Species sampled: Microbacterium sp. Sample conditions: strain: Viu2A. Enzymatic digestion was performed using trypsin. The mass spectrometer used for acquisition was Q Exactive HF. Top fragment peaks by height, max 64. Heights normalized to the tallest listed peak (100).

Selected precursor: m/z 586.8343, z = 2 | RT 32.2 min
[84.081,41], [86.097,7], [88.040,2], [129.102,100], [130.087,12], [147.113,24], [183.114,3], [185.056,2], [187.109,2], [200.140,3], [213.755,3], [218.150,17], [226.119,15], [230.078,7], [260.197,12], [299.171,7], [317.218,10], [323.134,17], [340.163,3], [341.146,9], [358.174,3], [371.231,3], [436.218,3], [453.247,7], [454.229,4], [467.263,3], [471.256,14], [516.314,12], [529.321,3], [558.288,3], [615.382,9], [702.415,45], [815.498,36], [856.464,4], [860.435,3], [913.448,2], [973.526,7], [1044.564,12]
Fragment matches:
y1	147.11
y2	218.15
y3	317.22
y5	516.31
y6	615.38
y7	702.42
y8	815.50
y10++	529.32
b2	230.08
b3	358.17
b4	471.26
b5	558.29
y1-H2O	129.10
y1-NH3	130.09
y2-H2O	200.14
b3-H2O	340.16
b3-NH3	341.15
b4-H2O	453.25
b4-NH3	454.23
a1	88.04
internal SV	187.11
internal VAQ	299.17
internal LSVA	371.23
K-NH3 immonium	84.08
L/I immonium	86.10
Sequence: DNKLSVAQVAK, probability 99%
Chemical formula: C50H89N15O17 | Precursor error: -1.7 ppm | Cleavages seen: 9 of 10 | Residues whose order the peaks leave open: A7-Q8